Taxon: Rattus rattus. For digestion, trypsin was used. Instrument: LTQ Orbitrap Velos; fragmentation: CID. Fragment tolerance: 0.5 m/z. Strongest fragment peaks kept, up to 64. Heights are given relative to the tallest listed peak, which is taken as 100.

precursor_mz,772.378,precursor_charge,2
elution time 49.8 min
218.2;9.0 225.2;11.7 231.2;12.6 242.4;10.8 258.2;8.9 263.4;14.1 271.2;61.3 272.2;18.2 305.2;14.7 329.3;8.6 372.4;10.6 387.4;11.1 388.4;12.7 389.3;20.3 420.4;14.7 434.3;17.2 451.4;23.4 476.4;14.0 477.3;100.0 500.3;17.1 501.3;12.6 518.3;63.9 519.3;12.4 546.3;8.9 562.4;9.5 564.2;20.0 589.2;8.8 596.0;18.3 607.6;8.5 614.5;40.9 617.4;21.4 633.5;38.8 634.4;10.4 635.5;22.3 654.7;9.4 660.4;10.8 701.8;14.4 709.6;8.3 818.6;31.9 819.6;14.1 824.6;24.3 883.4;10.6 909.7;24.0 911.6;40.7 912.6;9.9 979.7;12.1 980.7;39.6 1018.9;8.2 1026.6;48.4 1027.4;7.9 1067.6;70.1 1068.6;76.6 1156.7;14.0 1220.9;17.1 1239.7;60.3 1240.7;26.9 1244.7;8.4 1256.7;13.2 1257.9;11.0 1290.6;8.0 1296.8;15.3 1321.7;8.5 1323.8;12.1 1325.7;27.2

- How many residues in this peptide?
  Length: 11 residues.

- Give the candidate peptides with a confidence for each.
  (itraq8)-GDSAFEDETLR
Est. probability: 99%

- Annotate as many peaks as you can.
    389.3 y3
  518.3 y4
  633.5 y5
  909.7 y7
  980.7 y8
  1067.6 y9
  477.3 b2
  564.2 b3
  635.5 b4
  911.6 b6
  1026.6 b7
  1256.7 b9
  372.4 y3-NH3
  546.3 b3-H2O
  617.4 b4-H2O
  607.6 a4
  519.3 y4 isotope
  634.4 y5 isotope
  912.6 b6 isotope
  1257.9 b9 isotope

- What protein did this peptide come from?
  Tubby-like protein (Tulp3, F1M656, Rattus norvegicus), residues 52 to 62.

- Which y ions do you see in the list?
  y3, y4, y5, y7, y8 and y9.

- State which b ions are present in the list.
  b2, b3, b4, b6, b7 and b9.

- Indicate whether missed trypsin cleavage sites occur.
  Count: 0.